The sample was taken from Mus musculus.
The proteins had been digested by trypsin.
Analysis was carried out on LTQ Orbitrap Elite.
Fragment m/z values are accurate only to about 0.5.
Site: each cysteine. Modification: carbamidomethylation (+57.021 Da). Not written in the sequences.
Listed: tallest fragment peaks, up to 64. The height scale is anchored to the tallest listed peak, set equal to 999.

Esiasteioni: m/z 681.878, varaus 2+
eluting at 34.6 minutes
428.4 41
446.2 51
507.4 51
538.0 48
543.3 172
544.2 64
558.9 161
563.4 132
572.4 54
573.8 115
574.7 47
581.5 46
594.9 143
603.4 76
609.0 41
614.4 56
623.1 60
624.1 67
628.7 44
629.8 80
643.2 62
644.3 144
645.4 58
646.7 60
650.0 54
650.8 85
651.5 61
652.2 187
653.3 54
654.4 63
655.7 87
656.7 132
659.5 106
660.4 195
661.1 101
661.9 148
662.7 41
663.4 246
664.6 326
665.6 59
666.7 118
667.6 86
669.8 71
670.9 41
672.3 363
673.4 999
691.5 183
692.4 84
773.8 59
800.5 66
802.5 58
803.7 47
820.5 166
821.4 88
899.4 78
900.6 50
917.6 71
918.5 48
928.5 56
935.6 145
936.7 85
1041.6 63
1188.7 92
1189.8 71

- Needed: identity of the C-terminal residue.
  Arginine, R.

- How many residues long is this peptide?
  12 residues in total.

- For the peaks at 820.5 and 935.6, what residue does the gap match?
  Gap: 115.1 | Match: aspartate (D) | Residue mass: 115.0

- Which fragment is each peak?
  563.4 y5; 691.5 y6 +K; 820.5 y7 +E; 935.6 y8 +D; 428.4 b4; 543.3 b5 +D; 672.3 b6 +E; 800.5 b7 +K; 928.5 b9 +GA; 1041.6 b10 +L; 1188.7 b11 +F; 594.9 b11^2; 802.5 y7-H2O; 917.6 y8-H2O; 654.4 b6-H2O; 644.3 a6; 544.2 b5 isotope; 692.4 y6 isotope; 821.4 y7 isotope; 936.7 y8 isotope; 1189.8 b11 isotope

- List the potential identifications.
  SALRDEKGALFR (0.99)

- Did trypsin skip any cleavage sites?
  Yes, 2; the enzyme did not cut after R4 and K7.